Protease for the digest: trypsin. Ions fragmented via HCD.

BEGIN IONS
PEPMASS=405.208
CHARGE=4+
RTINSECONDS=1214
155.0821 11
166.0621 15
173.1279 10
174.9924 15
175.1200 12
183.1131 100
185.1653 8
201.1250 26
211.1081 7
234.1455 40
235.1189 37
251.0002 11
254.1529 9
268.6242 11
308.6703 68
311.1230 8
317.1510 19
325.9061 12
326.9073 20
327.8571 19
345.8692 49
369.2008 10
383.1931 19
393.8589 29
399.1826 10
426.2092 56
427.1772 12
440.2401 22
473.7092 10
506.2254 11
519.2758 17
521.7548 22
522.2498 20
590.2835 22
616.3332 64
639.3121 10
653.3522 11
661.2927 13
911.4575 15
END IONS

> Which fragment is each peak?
{"y2 +SK": 234.15, "y5 +GVE": 519.28, "y6 +P": 616.33, "y6 2+": 308.67, "y9 +GTH": 911.46, "y10 2+ +M": 521.75, "y11 2+ +H": 590.28, "y11 3+": 393.86, "y12 3+ +P": 426.21, "b2-H2O": 211.11, "a2": 201.13, "PG internal": 155.08, "PH internal": 235.12, "PGV internal": 254.15, "PGVE internal": 383.19, "HMGT internal": 427.18, "PHMGTH internal": 661.29}

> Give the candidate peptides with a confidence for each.
EVLPHMGTHPGVESK
Estimated probability: 0.99

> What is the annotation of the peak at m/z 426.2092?
m/z 426.2092 represents y12 3+, namely the last 12 residues (PHMGTHPGVESK), charge 3+.

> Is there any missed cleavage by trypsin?
No missed sites.

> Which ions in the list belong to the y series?
y2, y5, y6, y9, y10, y11 and y12.